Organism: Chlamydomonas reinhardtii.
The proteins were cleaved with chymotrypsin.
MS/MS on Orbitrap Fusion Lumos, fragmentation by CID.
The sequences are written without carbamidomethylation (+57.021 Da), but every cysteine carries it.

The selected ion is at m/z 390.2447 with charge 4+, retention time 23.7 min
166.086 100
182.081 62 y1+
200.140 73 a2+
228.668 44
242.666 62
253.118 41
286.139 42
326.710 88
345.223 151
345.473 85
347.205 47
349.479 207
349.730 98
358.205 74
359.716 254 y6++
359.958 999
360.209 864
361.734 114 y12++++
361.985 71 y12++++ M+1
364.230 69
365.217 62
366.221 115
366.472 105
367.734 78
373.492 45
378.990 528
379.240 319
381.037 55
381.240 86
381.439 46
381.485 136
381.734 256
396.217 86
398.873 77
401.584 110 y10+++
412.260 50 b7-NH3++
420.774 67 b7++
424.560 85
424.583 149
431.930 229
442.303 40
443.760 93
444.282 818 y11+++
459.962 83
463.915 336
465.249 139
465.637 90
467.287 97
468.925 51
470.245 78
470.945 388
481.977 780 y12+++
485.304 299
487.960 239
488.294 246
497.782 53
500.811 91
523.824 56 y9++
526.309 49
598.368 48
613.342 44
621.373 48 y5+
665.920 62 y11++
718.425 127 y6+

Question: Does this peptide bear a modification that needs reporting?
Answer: No.

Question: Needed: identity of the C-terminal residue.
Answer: Tyrosine, symbol Y.

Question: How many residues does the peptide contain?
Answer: The peptide is 13 residues long.

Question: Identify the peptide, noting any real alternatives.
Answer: NLKRISKPGLRIY (99%)